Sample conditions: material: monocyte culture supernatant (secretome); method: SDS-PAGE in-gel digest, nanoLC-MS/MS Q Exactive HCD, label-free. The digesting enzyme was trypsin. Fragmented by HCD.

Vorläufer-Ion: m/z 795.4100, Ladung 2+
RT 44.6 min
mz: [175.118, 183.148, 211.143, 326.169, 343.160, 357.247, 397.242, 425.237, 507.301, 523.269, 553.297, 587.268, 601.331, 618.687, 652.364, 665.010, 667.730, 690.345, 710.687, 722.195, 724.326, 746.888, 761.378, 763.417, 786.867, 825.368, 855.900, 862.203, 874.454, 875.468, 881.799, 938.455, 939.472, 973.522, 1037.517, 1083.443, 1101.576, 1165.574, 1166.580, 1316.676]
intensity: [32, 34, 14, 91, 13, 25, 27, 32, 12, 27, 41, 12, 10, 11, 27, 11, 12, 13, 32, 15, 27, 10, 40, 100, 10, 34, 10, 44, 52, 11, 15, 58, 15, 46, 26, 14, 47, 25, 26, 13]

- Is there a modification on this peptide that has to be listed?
  Yes, the peptide carries oxidation on M11.

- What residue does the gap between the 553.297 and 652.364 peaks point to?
  The distance between the peaks is 99.067, which fits the residue mass of valine (V), 99.068.

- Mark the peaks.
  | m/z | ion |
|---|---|
| 175.118 | y1 +R |
| 587.268 | y4 +HM[Oxidation]Q |
| 724.326 | y5 +H |
| 825.368 | y6 +T |
| 938.455 | y7 +I |
| 1037.517 | y8 +V |
| 1165.574 | y9 +Q |
| 690.345 | y11(2+) +DV |
| 746.888 | y12(2+) +I |
| 211.143 | b2 +PI |
| 326.169 | b3 +D |
| 425.237 | b4 +V |
| 553.297 | b5 +Q |
| 652.364 | b6 +V |
| 523.269 | y4-CH4SO |
| 761.378 | y6-CH4SO |
| 874.454 | y7-CH4SO |
| 973.522 | y8-CH4SO |
| 183.148 | a2 |
| 397.242 | a4 |
| 763.417 | precursor-CH4SO(2+) |
| 343.160 | internal DVQ |
| 1166.580 | y9 iso1 |

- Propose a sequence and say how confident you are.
  - PIDVQVITHHM[Oxidation]QR	90%

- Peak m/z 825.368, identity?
  m/z 825.368 = y6; the last 6 residues (THHMQR), charge 1+.

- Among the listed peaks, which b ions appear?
  b2, b3, b4, b5 and b6.

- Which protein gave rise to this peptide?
  Actin-related protein 3 (ACTR3, P61158), residues 362 to 374.